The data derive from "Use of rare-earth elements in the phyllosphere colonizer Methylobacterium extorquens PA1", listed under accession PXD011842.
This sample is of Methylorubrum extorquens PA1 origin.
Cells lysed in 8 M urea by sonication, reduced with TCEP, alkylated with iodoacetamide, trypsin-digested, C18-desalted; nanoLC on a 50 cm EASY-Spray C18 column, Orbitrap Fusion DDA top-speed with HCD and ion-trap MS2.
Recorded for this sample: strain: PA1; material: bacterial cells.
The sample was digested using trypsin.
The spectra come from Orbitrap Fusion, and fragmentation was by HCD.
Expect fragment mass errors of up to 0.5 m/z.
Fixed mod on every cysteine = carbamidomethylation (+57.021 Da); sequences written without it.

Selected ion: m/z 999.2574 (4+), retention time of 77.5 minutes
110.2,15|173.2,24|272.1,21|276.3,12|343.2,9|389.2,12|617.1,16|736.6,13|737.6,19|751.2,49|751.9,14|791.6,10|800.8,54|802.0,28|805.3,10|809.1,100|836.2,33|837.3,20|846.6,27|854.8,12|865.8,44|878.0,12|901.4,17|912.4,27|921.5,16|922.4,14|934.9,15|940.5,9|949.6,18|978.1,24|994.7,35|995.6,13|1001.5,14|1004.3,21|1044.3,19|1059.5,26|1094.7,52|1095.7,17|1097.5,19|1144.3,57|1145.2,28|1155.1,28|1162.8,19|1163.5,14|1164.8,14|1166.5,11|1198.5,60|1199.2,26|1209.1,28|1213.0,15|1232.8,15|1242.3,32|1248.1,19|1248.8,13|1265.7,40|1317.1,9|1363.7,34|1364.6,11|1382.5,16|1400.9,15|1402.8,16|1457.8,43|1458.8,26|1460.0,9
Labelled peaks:
| m/z | ion |
|---|---|
| 110.2 | imm(H) |
| 173.2 | a2 |
| 272.1 | b3 |
| 276.3 | y2 |
| 389.2 | y3 |
| 617.1 | y11^2 |
| 736.6 | b7 |
| 751.2 | b14^2 |
| 800.8 | b15^2 |
| 809.1 | b23^3 |
| 836.2 | b16^2 |
| 846.6 | b24^3 |
| 854.8 | y16^2 |
| 865.8 | y7 or b25^3 |
| 878.0 | y25^3 |
| 901.4 | b17^2 |
| 934.9 | y27^3 |
| 994.7 | b19^2 |
| 1001.5 | b30^3 |
| 1004.3 | y19^2 |
| 1094.7 | b21^2 |
| 1097.5 | y21^2 |
| 1144.3 | b22^2 |
| 1162.8 | y22^2 |
| 1198.5 | y23^2 |
| 1213.0 | b23^2 |
| 1232.8 | y11 |
| 1248.1 | y24^2 |
| 1265.7 | y36^3 |
| 1363.7 | b13 |
| 1364.6 | b13 M+1 |
| 1400.9 | y13 |
| 1457.8 | y14 |
Putative peptide: TVAVYSDADRDAVHVAMADEAVHIGPAPAAQSYLLIEK (99%)
Mods: none
Chemical formula: C176H277N47O57S
Theoretical neutral mass: 3992.9942 Da
Mass error: +1.6 ppm
Intensity explained: 63%
Bond coverage: 19 of 37
Protein match: propionyl-CoA carboxylase (Mchl_3221, B7KT29)
Taxon: Methylorubrum extorquens
Precursor neutral mass: 3993.000 Da